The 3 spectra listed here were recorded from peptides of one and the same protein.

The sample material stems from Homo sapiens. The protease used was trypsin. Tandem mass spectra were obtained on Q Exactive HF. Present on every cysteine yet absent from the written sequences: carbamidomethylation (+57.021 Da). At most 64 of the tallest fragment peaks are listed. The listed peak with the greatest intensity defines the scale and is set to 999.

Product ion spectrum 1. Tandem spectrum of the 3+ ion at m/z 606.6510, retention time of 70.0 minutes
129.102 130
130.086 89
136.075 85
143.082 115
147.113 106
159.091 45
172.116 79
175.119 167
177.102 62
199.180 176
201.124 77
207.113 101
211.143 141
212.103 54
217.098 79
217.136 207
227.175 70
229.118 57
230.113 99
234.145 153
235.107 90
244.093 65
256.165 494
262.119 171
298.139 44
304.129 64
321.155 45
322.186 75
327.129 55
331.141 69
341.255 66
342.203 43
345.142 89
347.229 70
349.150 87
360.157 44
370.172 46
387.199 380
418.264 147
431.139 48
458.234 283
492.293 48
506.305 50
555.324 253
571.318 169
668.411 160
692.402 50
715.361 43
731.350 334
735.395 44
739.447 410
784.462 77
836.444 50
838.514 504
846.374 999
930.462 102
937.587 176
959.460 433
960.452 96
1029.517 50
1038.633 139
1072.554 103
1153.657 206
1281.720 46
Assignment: GGFSSTQDTVVALHALSK
Confidence in the match: high, 99%
Peaks accounted for: y1-H2O = 129.102, y1-NH3 = 130.086, y1 = 147.113, y4-NH3++ = 201.124, y2 = 234.145, b3 = 262.119, a4 = 321.155, int(ALH) = 322.186, int(TQD-H2O) = 327.129, b4-H2O = 331.141, int(TQD) = 345.142, y3 = 347.229, b4 = 349.150, y4 = 418.264, y5 = 555.324, y6 = 668.411, y14++ = 735.395, y7 = 739.447, y8 = 838.514, y9 = 937.587, y10 = 1038.633, y11 = 1153.657, y12 = 1281.720

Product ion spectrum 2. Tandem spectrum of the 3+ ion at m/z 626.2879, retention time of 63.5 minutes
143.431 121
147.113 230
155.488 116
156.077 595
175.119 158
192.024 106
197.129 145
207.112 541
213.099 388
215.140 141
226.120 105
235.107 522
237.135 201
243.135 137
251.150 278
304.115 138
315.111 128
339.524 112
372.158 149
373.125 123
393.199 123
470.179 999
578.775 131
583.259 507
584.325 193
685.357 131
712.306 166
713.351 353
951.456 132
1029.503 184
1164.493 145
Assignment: SFVHLEPMSHELPCGH
Confidence in the match: high, 99%
Peaks accounted for: y1 = 156.077, a2 = 207.112, y2 = 213.099, int(LE-CO) = 215.140, b2 = 235.107, int(VH) = 237.135, int(LE) = 243.135, int(HL) = 251.150, int(PCG) = 315.111, y3 = 373.125, y4 = 470.179, y5 = 583.259, b5 = 584.325, y6 = 712.306, b6 = 713.351, y10 = 1164.493

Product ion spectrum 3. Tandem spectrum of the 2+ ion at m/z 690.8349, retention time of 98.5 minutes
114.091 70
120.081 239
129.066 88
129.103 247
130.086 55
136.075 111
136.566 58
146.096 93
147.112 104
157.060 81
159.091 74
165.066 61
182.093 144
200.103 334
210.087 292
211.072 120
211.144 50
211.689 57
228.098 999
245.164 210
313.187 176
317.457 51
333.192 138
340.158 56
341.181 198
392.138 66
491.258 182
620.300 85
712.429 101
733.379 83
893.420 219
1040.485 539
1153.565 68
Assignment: [Acetyl]-NALFCLESAWK
Confidence in the match: fairly high, 85%
Peaks accounted for: imm(F) = 120.081, a1 = 129.066, y1-H2O = 129.103, y1-NH3 = 130.086, y1 = 147.112, b1 = 157.060, imm(W) = 159.091, a2 = 200.103, b2-H2O = 210.087, b2-NH3 = 211.072, b2 = 228.098, a3 = 313.187, y2 = 333.192, b3 = 341.181, y4 = 491.258, y5 = 620.300, y6 = 733.379, y7 = 893.420, y8 = 1040.485, y9 = 1153.565

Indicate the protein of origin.
Alpha-2-macroglobulin (A2M, P01023).

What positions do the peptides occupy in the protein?
SFVHLEPMSHELPCGH (457-472), NALFCLESAWK (1123-1133), GGFSSTQDTVVALHALSK (1246-1263).

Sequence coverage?
The covered part amounts to 45 of 1474 residues (3%).